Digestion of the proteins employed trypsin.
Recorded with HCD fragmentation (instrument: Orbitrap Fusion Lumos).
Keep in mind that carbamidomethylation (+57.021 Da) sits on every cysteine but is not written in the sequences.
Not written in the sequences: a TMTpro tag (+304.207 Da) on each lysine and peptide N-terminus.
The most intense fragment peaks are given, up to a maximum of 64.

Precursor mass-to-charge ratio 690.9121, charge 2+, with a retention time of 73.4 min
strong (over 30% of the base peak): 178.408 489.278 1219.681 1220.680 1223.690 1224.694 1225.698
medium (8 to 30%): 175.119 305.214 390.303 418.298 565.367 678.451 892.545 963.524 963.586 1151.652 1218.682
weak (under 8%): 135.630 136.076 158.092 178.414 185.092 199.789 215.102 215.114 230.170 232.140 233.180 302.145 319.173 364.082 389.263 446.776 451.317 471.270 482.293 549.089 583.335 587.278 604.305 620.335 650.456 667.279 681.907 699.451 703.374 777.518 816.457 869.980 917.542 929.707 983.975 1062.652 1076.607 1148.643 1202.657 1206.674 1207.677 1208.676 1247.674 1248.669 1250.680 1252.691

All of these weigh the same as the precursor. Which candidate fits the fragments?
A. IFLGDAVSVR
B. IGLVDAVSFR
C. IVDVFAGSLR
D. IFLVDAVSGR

D - IFLVDAVSGR. The counts of b and y ions that match are 7 for A, 3 for B, 3 for C and 15 for D.

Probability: 99%
Annotated peaks: y(1)-17 (158.09) | y(1) (175.12) | y(2)-17 (215.11) | y(2) (232.14) | y(3)-17 (302.15) | intact tag (305.21) | y(3) (319.17) | a(1) (390.30) | b(1) (418.30) | y(5)-18 (471.27) | y(5) (489.28) | b(2) (565.37) | y(6)-17 (587.28) | y(6) (604.31) | a(3) (650.46) | b(3) (678.45) | parent-18(2+) (681.91) | y(7) (703.37) | b(4) (777.52) | y(8) (816.46) | b(5) (892.55) | y(9) (963.52) | b(6) (963.59) | b(7) (1062.65)